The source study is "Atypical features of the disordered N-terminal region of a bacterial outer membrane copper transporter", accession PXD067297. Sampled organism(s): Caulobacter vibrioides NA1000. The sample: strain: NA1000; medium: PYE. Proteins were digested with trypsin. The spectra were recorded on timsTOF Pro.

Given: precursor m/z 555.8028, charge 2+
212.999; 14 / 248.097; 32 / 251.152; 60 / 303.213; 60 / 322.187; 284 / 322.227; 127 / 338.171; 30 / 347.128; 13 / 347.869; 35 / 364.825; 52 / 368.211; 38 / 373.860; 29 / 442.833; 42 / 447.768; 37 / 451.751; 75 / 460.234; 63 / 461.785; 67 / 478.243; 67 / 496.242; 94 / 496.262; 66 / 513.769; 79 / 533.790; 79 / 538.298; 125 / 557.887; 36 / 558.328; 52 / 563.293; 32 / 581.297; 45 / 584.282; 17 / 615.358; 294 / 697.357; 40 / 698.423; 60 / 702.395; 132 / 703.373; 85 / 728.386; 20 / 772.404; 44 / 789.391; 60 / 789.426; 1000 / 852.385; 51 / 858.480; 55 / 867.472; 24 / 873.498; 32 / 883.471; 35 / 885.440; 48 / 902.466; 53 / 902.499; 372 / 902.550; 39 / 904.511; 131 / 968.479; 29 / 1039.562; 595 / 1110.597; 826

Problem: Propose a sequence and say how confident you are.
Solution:
* AHLSSPNTKR	0.99

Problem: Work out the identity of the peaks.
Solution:
y2	303.213
y5	615.358
y6	702.395
y7	789.426
y8	902.499
y8^2	451.751
y9	1039.562
b3	322.187
b5	496.242
y7-17	772.404
b5-18	478.243
b9-17^2	460.234
prec	1110.597
HL internal	251.152

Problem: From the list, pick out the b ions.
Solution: b3 and b5.

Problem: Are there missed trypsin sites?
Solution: 1 skipped, after K9.